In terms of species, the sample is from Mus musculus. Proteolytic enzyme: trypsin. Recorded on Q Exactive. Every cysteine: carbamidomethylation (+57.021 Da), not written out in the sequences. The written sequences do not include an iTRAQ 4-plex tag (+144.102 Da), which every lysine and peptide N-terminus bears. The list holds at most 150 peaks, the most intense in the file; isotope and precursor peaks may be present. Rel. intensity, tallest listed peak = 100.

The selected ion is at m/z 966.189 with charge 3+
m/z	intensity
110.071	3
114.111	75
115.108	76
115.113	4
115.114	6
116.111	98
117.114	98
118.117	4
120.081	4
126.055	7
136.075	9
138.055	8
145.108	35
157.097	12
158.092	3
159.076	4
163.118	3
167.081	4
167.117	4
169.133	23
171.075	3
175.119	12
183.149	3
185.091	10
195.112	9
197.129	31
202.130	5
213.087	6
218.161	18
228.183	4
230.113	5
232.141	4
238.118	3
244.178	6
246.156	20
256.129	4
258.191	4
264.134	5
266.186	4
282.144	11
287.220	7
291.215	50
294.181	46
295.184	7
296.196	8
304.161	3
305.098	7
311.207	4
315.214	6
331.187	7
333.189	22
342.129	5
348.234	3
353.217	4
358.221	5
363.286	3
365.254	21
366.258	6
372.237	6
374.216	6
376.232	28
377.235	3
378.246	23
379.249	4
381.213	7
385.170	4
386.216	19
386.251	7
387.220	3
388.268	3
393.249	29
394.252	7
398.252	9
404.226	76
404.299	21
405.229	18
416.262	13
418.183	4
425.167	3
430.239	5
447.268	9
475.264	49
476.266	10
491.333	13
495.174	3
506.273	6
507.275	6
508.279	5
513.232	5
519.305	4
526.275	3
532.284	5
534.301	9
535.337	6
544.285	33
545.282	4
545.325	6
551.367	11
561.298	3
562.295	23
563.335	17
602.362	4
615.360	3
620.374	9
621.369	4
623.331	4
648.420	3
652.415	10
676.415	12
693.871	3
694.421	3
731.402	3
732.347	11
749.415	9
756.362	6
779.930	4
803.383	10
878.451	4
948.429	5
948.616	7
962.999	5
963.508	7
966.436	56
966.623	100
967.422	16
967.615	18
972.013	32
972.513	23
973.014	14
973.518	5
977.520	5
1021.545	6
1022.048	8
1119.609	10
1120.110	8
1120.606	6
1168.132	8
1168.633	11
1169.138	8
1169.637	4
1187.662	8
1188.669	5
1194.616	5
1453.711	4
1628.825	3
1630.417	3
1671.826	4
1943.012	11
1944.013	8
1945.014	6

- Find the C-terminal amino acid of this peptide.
  Lysine, written K.

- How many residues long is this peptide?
  25 amino acid residues.

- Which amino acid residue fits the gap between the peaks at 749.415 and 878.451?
  Spacing 129.036 -> glutamate (E), residue mass 129.043.

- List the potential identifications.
  TSAASPPVVPSAEQSRPIVEEELSK (prob. 99%)

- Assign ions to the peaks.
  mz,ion
114.111,reporter
115.108,reporter
115.113,reporter
115.114,reporter
116.111,reporter
117.114,reporter
118.117,reporter 13C
145.108,intact tag
157.097,int. SP-28
159.076,int. SA
167.081,int. SP-18
167.117,int. PP-28
169.133,int. PV-28
185.091,int. SP
195.112,int. PP
197.129,int. PV
218.161,a1
230.113,int. SAA
238.118,int. ASP-18
246.156,b1
256.129,int. ASP
264.134,int. SPP-18
282.144,int. SPP
291.215,y1
294.181,int. PPV
295.184,int. PPV 13C
296.196,int. PVV
333.189,b2
376.232,a3
377.235,a3 13C
378.246,y2
379.249,y2 13C
381.213,int. SPPV
385.170,int. PSAE
386.216,b3-18
387.220,b3-18 13C
393.249,int. PPVV
394.252,int. PPVV 13C
404.226,b3
405.229,b3 13C
447.268,a4
475.264,b4
476.266,b4 13C
491.333,y3
513.232,int. PSAEQ
534.301,a5
544.285,b5-18
562.295,b5
602.362,y4-18
620.374,y4
731.402,y5-18
749.415,y5
779.930,y12^2+
878.451,y6
962.999,y16-18^2+
963.508,y16-17^2+
972.013,y16^2+
972.513,y16^2+ 13C
973.014,y16^2+ 13C2
973.518,y16^2+ 13C3
977.520,y7
1021.545,y17^2+
1022.048,y17^2+ 13C
1119.609,y19^2+
1120.110,y19^2+ 13C
1120.606,y19^2+ 13C2
1168.132,y20^2+
1168.633,y20^2+ 13C
1169.138,y20^2+ 13C2
1169.637,y20^2+ 13C3
1187.662,y9
1188.669,y9 13C
1194.616,b22-18^2+
1943.012,y16
1944.013,y16 13C
1945.014,y16 13C2

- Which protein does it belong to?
  Protein phosphatase 1, regulatory (inhibitor) subunit 2, pseudogene 5 (Ppp1r2-ps5, A0ABA7IW32), residues 128 to 152; the same sequence is also encoded elsewhere (other genes: 1).

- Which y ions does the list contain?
  y1, y2, y3, y4, y5, y6, y7, y9, y12, y16, y17, y19 and y20.

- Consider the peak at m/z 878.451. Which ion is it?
  m/z 878.451 is due to y6, that is, the last 6 residues (EEELSK), charge 1+.

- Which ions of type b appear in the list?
  b1, b2, b3, b4 and b5.